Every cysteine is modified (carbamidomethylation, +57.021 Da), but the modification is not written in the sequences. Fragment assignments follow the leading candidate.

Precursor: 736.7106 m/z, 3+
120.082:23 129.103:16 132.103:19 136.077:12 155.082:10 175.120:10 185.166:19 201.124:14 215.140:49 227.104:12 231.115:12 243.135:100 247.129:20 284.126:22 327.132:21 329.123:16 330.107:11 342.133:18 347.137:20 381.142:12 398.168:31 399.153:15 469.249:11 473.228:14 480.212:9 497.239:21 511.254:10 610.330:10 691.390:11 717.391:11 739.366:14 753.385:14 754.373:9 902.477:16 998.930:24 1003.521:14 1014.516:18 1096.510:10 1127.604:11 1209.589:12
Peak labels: y1+ +L 132.103, y2+ +D 247.129, y4+ +PE 473.228, b2+ +LE 243.135, b7+ 753.385, y7-H2O+ 739.366, a2+ 215.140, int(GPE) 284.126, int(PDN) 327.132, int(PED) 342.133, int(PDNA) 398.168, int(GPED) 399.153, int(PDNAV) 497.239
Likeliest peptide: LEIPDNAVLENKDINGPEDL
Probability: 0.90
PTMs: none; Error: +6.4 ppm; Cleavages seen: 5 of 19

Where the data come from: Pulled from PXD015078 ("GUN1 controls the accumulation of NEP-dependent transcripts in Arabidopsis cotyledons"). Organism(s): Arabidopsis thaliana. Sample conditions: strain: Col-0; genotype: wild type; material: seedlings (cotyledons); treatment: lincomycin; time: 6 days after sowing; extract: soluble protein fraction. Protease for the digest: trypsin. Recorded on Q Exactive.